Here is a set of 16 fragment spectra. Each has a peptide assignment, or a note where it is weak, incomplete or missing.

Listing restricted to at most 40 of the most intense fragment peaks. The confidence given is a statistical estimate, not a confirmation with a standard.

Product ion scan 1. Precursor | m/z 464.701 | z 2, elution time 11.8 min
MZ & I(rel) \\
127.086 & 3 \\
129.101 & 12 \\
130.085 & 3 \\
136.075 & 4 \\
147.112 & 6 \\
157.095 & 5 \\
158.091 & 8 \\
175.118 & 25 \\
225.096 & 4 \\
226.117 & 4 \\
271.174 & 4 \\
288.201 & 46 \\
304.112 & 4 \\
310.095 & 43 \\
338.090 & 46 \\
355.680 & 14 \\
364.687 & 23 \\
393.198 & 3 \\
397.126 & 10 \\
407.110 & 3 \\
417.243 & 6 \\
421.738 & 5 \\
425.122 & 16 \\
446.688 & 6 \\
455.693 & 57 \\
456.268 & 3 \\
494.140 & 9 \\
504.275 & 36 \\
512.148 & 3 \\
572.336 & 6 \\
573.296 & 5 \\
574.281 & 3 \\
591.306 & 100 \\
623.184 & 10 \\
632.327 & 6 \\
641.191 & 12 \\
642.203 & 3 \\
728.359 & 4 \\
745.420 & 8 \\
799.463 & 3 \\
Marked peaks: y1 +R (175.118), y2 +L (288.201), y3 +E (417.243), y4 +S (504.275), y5 +S (591.306), y6 +H (728.359), y6^2 (364.687), y7^2 +G (393.198), b3 +C[Pyro-carbamidomethyl]GH (338.090), b4 +S (425.122), b5 +S (512.148), b6 +E (641.191), y1-17 (158.091), y2-17 (271.174), y5-18 (573.296), y5-17 (574.281), y6-18^2 (355.680), b4-18 (407.110), b5-18 (494.140), b6-18 (623.184), a3 (310.095), a4 (397.126), parent-18^2 (455.693), int(HS) (225.096), int(SSE) (304.112)
Hits:
1) C[Pyro-carbamidomethyl]GHSSELR, very likely

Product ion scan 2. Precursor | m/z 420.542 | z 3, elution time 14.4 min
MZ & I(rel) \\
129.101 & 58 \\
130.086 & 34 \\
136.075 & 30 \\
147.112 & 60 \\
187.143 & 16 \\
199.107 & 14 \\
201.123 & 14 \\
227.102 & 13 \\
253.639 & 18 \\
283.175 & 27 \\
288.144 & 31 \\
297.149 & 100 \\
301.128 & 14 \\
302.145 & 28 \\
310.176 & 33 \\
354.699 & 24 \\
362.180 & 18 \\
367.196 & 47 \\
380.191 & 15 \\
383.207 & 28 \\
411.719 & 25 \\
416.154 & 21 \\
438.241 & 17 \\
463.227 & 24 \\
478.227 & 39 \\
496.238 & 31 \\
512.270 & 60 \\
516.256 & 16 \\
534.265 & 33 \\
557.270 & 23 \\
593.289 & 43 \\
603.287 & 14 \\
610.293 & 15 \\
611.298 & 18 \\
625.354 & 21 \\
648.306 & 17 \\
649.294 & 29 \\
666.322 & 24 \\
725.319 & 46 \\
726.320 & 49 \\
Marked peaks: y1 +K (147.112), y2 +Y (310.176), y3 +G (367.196), y4 +E (496.238), y5 +P (593.289), y5^2 (297.149), b3 +ELH (380.191), b6 +TAN (666.322), y1-18 (129.101), y1-17 (130.086), y4-18 (478.227), y5-18^2 (288.144), b3-18 (362.180), b4-18 (463.227), b5-18 (534.265), b6-18 (648.306), b6-17 (649.294), int(PE-28) (199.107), int(PE) (227.102), Y immonium (136.075)
Hits:
1) ELHTANPEGYK via the M+1 peak, near certain

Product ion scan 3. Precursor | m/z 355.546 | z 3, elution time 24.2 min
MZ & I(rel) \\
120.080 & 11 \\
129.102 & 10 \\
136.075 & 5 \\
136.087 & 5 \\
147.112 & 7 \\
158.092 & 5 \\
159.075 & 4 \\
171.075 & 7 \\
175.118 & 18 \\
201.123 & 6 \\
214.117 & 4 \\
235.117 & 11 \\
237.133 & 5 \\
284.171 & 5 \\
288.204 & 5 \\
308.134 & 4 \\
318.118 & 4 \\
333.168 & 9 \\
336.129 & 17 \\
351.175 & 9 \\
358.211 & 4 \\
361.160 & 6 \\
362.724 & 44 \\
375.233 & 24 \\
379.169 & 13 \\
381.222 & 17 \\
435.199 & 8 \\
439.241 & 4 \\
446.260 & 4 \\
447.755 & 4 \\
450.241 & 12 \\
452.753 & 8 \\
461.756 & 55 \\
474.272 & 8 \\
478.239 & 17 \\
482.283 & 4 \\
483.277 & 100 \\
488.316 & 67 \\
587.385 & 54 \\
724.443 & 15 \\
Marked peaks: y1 +R (175.118), y2 +L (288.204), y3 +S (375.233), y4 +L (488.316), y5 +V (587.385), y6 +H (724.443), y6^2 (362.724), y8^2 +ST[Dehydrated] (447.755), y9^2 +A (483.277), b5 (478.239), y1-17 (158.092), y3-17 (358.211), y8-17^2 (439.241), y9-18^2 (474.272), a5 (450.241), int(AS) (159.075), int(ST[Dehydrated]) (171.075), int(LS) (201.123), int(HV) (237.133), int(ST[Dehydrated]H) (308.134), int(AST[Dehydrated]H) (379.169)
Hits:
1) VAST[Dehydrated]HVLSLR, toss-up
2) VAS[Dehydrated]THVLSLR, long shot
Positional isomers that this scan does not fully resolve.

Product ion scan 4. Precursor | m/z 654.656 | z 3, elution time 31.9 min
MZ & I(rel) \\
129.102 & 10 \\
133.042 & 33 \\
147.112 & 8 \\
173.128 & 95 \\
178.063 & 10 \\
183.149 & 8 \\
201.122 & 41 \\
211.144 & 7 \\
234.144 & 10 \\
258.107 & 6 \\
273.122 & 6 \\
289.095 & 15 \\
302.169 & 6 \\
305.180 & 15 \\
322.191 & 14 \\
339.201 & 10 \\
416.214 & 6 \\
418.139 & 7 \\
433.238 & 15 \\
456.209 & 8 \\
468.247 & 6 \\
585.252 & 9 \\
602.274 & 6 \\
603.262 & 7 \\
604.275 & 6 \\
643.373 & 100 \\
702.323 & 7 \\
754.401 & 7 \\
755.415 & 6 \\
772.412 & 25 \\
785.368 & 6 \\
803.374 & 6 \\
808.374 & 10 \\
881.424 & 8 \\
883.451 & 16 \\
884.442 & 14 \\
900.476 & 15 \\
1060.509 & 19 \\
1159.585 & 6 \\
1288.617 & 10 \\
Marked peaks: y1 +K (147.112), y2 +S (234.144), y3 +A (305.180), y4 +Q (433.238), y6 +PI (643.373), y6^2 (322.191), y7 +E (772.412), y8 +Q (900.476), y9 +C[Carbamidomethyl] (1060.509), y10 +V (1159.585), y11 +E (1288.617), y16^2 (881.424), b2 +SI (201.122), b3 +T (302.169), b8 (803.374), y1-18 (129.102), y4-17 (416.214), y7-18 (754.401), y8-17 (883.451), b5-18 (456.209), b8-18 (785.368), b9-18 (884.442), a2 (173.128), int(PI-28) (183.149), int(PI) (211.144), int(QE) (258.107), int(C[Carbamidomethyl]Q) (289.095), int(PIQ) (339.201), int(C[Carbamidomethyl]QE) (418.139), C(cam) immonium (133.042)
Hits:
1) SITN[Deamidated]GTVEVC[Carbamidomethyl]QEPIQASK, very likely

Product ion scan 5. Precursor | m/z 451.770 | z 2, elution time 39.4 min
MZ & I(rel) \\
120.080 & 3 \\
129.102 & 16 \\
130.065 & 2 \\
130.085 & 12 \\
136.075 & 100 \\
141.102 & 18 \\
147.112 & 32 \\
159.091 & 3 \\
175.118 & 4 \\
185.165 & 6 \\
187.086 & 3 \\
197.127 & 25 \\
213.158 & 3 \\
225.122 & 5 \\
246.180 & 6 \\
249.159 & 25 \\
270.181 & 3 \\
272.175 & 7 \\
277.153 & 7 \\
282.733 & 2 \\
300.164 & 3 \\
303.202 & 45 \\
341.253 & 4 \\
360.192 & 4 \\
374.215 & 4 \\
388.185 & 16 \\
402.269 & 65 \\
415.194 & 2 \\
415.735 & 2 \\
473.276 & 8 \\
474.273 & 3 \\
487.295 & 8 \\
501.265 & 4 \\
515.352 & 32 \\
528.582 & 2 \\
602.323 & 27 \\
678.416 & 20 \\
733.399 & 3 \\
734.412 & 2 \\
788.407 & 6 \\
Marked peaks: y1 +K (147.112), y2 +V (246.180), y3 +G (303.202), y4 +V (402.269), y5 +I (515.352), y6 +Y (678.416), b2 +[Glu->pyro-Glu]-EL (225.122), b3 +Y (388.185), b4 +I (501.265), y1-18 (129.102), y1-17 (130.085), a2 (197.127), a3 (360.192), a4 (473.276), int(IV-28) (185.165), int(IV) (213.158), int(LY-28) (249.159), int(IVG) (270.181), int(LY) (277.153), Y immonium (136.075)
Hits:
1) [Glu->pyro-Glu]-ELYIVGVK, likely

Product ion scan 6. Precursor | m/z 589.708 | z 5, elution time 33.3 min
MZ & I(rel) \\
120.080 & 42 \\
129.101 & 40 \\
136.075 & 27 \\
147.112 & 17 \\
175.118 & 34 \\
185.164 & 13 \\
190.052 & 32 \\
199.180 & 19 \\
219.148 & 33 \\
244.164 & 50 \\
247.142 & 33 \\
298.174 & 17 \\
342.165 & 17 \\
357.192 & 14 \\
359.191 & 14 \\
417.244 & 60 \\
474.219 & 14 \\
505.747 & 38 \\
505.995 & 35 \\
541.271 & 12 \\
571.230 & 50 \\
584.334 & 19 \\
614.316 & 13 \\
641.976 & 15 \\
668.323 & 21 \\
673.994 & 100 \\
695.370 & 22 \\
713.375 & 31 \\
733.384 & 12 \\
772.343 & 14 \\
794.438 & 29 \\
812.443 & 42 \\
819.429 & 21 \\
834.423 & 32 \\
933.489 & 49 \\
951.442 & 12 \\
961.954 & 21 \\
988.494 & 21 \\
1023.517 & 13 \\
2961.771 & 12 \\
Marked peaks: y1 +K (147.112), y2 +P (244.164), y7 (819.429), y9 +GF (1023.517), y17^2 (961.954), y18^3 +P (673.994), b5 (614.316), b6 +V (713.375), b6^2 (357.192), b7 +V (812.443), b13^2 (733.384), y1-18 (129.101), b6-18 (695.370), b7-18 (794.438), int(IPS) (298.174), int(PSNNK) (541.271), F immonium (120.080)
Hits:
1) EVKQEVVIPSNNKPEETGFGDQFKPK, very likely

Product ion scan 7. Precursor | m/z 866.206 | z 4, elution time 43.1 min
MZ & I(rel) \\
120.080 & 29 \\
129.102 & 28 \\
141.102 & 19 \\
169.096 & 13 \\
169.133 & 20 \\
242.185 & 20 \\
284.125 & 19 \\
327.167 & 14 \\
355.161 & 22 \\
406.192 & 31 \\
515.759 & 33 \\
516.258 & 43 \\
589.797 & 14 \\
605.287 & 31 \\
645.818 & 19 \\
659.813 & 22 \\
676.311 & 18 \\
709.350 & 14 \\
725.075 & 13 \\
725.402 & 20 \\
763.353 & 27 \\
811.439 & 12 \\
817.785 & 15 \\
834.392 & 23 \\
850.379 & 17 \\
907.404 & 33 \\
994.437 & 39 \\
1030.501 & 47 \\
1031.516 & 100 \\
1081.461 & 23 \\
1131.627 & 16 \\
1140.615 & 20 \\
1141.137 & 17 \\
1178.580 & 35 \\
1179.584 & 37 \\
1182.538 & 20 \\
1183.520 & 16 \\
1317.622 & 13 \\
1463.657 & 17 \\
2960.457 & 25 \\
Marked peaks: y4 (406.192), y6 +AQ (605.287), y7 +A (676.311), y8 +S (763.353), y9 +S (850.379), y10 +G (907.404), y11 +S (994.437), y12 +S (1081.461), y13 +T (1182.538), b2 +AP (169.096), b3 +D (284.125), b4 +A (355.161), b12 (1140.615), y1-18 (129.102), b23-18^2 (1131.627), a2 (141.102), a4 (327.167)
Hits:
1) APDAPPGRPPLAKPIQLLTSSTATSSGSSAAQN[Deamidated]GSK, very likely

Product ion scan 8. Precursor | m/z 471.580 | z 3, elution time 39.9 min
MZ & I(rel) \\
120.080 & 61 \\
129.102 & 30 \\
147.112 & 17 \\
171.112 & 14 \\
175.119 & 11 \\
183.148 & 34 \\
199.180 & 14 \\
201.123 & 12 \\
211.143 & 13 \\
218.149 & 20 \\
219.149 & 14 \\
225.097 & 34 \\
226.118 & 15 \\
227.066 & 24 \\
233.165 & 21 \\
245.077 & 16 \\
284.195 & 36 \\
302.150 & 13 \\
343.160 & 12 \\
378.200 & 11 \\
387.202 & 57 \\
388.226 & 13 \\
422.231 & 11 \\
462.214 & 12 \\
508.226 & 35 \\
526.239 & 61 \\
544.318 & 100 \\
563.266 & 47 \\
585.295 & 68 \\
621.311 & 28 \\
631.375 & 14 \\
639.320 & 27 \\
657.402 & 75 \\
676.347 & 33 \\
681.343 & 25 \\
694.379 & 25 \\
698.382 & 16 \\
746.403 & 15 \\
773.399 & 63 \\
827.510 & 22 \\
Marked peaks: y1 +K (147.112), y2 +A (218.149), y4 +DE (462.214), y5 +T (563.266), y6 +L (676.347), y7 +P (773.399), y7^2 (387.202), b2 +HS (225.097), b5 +PFG (526.239), b6 +L (639.320), y1-18 (129.102), y2-17 (201.123), y7-18^2 (378.200), b5-18 (508.226), b6-18 (621.311), int(GL) (171.112), int(LP-28) (183.148), int(LP) (211.143), int(DE-18) (227.066), int(DE) (245.077), int(PFG) (302.150), F immonium (120.080)
Hits:
1) HSPFGLPLTDEAK via the M+1 peak, near certain

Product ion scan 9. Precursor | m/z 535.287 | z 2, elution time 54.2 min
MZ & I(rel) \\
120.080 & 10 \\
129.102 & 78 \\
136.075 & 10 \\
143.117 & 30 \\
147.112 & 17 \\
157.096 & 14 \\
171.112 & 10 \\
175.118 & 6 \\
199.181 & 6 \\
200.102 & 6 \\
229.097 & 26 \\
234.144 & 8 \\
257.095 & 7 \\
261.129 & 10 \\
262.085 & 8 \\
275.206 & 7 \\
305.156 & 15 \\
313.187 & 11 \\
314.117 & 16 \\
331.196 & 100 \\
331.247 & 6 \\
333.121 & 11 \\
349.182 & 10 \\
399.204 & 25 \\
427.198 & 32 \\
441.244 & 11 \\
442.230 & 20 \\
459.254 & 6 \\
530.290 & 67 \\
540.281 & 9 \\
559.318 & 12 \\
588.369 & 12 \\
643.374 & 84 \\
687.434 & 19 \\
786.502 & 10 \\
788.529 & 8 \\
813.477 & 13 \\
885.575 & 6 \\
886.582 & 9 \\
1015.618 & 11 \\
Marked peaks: y1 +K (147.112), y2 +S (234.144), y3 +P (331.196), y4 +Q (459.254), y5 +A (530.290), y6 +L (643.374), y8 +GL (813.477), b2 +C[Pyro-carbamidomethyl]I (257.095), b3 +G (314.117), b4 +L (427.198), b5 +L (540.281), y1-18 (129.102), y3-18 (313.187), y4-18 (441.244), y4-17 (442.230), a2 (229.097), a4 (399.204), int(IG-28) (143.117), int(IG) (171.112), int(AQ) (200.102)
Hits:
1) C[Pyro-carbamidomethyl]IGLLAQPSK, likely

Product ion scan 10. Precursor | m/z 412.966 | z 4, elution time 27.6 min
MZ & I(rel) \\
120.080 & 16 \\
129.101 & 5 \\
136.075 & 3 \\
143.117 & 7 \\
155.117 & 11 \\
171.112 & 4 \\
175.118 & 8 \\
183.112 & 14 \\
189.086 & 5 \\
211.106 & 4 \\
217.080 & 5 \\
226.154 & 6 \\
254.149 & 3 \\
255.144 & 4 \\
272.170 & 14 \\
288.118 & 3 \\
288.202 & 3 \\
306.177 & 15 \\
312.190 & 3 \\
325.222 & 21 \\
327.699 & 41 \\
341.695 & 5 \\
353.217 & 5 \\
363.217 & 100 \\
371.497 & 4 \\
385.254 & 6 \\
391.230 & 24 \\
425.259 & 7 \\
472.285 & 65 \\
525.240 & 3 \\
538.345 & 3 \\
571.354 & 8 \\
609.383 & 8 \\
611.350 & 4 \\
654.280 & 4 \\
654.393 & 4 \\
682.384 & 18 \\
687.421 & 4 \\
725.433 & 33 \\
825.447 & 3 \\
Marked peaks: y1 +R (175.118), y2 +L (288.202), y3 +H (425.259), y4 +I (538.345), y5 +A (609.383), y7 +SE (825.447), b4 (525.240), b5 +E (654.280)
Hits:
1) [Glu->pyro-Glu]-ERQEEAVSEAIHLR, long shot

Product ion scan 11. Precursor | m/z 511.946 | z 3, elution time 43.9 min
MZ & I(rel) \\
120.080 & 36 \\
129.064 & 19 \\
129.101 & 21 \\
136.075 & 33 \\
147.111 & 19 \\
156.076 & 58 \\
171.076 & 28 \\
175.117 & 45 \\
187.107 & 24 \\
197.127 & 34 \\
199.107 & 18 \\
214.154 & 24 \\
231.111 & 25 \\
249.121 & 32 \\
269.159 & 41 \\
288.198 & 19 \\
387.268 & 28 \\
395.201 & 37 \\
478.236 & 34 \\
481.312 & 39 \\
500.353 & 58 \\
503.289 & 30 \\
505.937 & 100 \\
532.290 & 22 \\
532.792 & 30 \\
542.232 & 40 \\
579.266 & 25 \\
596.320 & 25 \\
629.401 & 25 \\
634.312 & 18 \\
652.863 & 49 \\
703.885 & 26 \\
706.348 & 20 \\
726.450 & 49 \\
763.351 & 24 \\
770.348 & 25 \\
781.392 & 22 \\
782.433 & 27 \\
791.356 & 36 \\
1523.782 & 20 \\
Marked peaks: y1 +R (175.117), y2 +L (288.198), y3 +V (387.268), y4 +I (500.353), y5 +E (629.401), y6 +P (726.450), y9^2 +SVE[Cation:Na] (532.290), y10^2 +Q (596.320), y11^2 +I (652.863), b7-17 (791.356), parent-18^3 (505.937)
Hits:
1) QTIQSVEPEIVLR plus a sodium ion in place of a proton (+21.982 Da), site not determined, very likely

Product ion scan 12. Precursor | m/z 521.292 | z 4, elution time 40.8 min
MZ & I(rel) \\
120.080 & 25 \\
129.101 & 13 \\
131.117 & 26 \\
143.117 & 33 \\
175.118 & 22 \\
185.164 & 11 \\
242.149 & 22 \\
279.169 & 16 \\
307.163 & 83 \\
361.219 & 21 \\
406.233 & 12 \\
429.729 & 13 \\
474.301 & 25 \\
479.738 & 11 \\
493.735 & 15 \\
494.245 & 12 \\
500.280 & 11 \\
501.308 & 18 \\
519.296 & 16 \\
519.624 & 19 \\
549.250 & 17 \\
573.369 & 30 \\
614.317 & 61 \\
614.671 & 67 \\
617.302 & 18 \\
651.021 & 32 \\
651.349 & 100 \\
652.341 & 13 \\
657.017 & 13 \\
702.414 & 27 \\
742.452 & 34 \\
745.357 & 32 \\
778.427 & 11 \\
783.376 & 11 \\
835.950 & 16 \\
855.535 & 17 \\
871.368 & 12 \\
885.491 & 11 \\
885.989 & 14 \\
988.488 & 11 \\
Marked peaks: y1 +R (175.118), y4 +VNI (501.308), y6 +QL (742.452), y7 +L (855.535), y12^2 (778.427), y12^3 (519.296), y13^2 +D (835.950), y14^2 +V (885.491), y16^3 +QA (657.017), b2 +IQ (242.149), b10^2 (614.317), y14^2 M+1 (885.989)
Hits:
1) IQAVDDRYIH[Oxidation]LQLVNIR, likely

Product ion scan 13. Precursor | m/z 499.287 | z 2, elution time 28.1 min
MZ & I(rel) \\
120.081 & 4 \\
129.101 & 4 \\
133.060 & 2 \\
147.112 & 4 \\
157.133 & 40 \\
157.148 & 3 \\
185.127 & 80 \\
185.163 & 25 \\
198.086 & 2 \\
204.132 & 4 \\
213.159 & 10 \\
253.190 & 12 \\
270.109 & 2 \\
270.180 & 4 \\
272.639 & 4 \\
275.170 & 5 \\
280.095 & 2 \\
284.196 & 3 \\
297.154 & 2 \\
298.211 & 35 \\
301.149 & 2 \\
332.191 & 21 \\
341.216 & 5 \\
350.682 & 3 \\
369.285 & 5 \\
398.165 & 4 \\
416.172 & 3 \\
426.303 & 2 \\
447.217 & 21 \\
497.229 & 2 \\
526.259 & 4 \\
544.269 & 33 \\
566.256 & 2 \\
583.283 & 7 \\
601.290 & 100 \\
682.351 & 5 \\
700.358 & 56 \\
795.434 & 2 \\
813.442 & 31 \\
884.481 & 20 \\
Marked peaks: y1 +K (147.112), y2 +G (204.132), y3 +A (275.170), y4 +G (332.191), y5 +N[Deamidated] (447.217), y6 +P (544.269), y6^2 (272.639), y7 +G (601.290), y7^2 (301.149), y8 +V (700.358), y8^2 (350.682), y9 +L (813.442), y10 +A (884.481), b2 +IA (185.127), b3 +L (298.211), y1-18 (129.101), a2 (157.133), int(LV-28) (185.163), int(LV) (213.159), int(GPN[Deamidated]) (270.109), int(LVG) (270.180), int(ALV) (284.196), int(ALVG) (341.216), int(PN[Deamidated]GAG) (398.165)
Hits:
1) IALVGPN[Deamidated]GAGK, near certain

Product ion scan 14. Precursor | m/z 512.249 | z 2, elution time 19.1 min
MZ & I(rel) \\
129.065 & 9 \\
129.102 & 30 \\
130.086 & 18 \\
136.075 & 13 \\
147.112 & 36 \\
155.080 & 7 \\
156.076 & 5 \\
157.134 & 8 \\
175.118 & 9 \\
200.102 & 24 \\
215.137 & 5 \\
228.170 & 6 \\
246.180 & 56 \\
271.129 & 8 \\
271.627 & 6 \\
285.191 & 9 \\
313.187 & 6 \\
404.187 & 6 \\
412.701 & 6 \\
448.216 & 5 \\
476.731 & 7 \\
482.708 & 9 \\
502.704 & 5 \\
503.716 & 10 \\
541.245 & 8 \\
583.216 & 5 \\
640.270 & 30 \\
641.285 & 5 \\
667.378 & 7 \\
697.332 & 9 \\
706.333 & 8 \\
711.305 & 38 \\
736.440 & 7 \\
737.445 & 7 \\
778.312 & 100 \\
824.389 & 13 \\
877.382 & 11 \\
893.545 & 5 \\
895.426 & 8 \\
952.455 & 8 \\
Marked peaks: y1 +K (147.112), y2 +V (246.180), y5 +PC[Carbamidomethyl]D[Cation:Na] (640.270), y6 +A (711.305), y7 +I (824.389), y7^2 (412.701), y8 +A (895.426), y8^2 (448.216), y9 +G (952.455), y9^2 (476.731), b2 +AG (129.065), b3 +A (200.102), b4 +I (313.187), b8 (778.312), b9 +V (877.382), y1-18 (129.102), y1-17 (130.086), y2-18 (228.170), y7-17^2 (404.187), a4 (285.191)
Hits:
1) AGAIAPC[Carbamidomethyl]DVK plus a sodium ion in place of a proton (+21.982 Da), site not determined, very likely

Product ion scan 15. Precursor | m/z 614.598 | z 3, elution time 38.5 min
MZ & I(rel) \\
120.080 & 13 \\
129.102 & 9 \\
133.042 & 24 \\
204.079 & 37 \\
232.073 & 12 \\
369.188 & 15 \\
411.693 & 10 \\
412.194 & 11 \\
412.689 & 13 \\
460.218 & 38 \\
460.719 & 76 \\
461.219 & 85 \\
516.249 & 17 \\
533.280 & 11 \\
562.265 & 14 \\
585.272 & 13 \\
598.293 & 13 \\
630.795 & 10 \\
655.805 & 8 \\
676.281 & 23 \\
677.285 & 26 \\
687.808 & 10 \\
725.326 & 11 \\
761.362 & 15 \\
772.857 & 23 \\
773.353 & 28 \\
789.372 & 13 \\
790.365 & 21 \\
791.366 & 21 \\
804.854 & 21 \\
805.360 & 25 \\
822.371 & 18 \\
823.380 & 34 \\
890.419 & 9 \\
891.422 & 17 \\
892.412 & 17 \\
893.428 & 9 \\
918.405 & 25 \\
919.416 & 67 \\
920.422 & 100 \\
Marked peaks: -
Hits: unidentified

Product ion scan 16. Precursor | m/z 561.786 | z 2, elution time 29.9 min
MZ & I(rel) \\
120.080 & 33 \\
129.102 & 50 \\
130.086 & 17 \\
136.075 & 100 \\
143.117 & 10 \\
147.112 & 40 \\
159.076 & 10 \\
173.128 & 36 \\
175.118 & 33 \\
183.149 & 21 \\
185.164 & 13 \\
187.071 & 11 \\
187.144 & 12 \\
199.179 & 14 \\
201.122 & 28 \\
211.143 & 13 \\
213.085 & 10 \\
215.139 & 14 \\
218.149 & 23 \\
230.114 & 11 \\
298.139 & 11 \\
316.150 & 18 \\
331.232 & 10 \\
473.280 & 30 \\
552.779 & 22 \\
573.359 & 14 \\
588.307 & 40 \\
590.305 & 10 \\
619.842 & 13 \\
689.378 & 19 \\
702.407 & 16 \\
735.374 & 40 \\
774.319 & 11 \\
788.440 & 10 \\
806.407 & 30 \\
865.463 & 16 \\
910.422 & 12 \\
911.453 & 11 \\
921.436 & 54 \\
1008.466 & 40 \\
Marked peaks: y1 +R (175.118), y4 +AVQ (473.280), y5 +D (588.307), y6 +F (735.374), y7 +A (806.407), y8 +D (921.436), y9 +S (1008.466), b2 +LS (201.122), b3 +D (316.150), b3-18 (298.139), a2 (173.128), int(DA-28) (159.076), int(DA) (187.071), F immonium (120.080)
Hits:
1) LSDAFDAVQR via the M+1 peak, near certain

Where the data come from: Organism of origin: Caenorhabditis elegans. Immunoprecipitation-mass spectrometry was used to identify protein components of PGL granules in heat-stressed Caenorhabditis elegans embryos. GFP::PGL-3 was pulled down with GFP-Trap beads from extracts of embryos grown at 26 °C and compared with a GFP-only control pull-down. Sample details: material: embryos; treatment: heat stress (26 °C); extract: GFP-Trap immunoprecipitation. The protease here was trypsin. Spectra were acquired by HCD fragmentation; the instrument was Orbitrap Exploris 480.